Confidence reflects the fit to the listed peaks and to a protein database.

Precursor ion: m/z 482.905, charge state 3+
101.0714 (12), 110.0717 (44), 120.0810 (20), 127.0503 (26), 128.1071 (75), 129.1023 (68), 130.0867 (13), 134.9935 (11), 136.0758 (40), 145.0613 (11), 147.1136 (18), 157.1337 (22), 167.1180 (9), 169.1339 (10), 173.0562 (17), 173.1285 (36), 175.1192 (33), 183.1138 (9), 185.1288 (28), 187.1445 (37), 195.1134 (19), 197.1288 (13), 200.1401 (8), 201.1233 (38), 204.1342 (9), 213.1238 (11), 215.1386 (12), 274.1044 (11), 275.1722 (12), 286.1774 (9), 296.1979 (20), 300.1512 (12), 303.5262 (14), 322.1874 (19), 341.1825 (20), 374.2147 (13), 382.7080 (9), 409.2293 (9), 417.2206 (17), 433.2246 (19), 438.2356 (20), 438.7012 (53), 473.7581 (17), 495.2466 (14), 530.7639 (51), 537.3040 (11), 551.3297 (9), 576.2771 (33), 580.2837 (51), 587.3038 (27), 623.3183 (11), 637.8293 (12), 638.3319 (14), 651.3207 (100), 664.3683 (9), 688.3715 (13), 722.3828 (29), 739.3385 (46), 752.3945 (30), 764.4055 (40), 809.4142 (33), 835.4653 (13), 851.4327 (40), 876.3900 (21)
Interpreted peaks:
y1 +R	175.1192
y3 +AQ	374.2147
y5 +SD	576.2771
y6 +Y	739.3385
y7 +H	876.3900
y7++	438.7012
y8++ +L	495.2466
y9++ +A	530.7639
y10++ +I	587.3038
y11++ +T	637.8293
b2 +GD	173.0562
b3 +T	274.1044
a2	145.0613
int(TIA)	286.1774
int(ALH)	322.1874
Q immonium	101.0714
H immonium	110.0717
Y immonium	136.0758
y11++ 13C	638.3319
Possible sequences: {"GDTIALHYSDAQR": "near certain"}
PTMs: none
Calculated mass: 1445.6899 Da
Bonds covered: 9 of 12
Source protein: acetate--CoA ligase (acsA, A0ABT6TID4)
Residues: 61-73
Stretches of unproven order: G1-D2, S9-D10, A11-Q12
Another precursor seems to contribute: LSIAYQNR/2 at m/z 482.76, with b2 201.1233, y3 417.2206, y4 580.2837, y5 651.3207, y6 764.4055, y7 851.4327

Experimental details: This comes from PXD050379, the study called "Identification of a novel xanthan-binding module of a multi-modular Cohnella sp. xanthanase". This sample is of Cohnella sp. origin. The sample: strain: 56 VKM B-36720; genome: JAZDQE000000000; material: culture supernatant (secretome); extract: in-gel tryptic digest. The sample was digested using trypsin. Spectra were acquired by HCD fragmentation; the instrument was Q Exactive HF.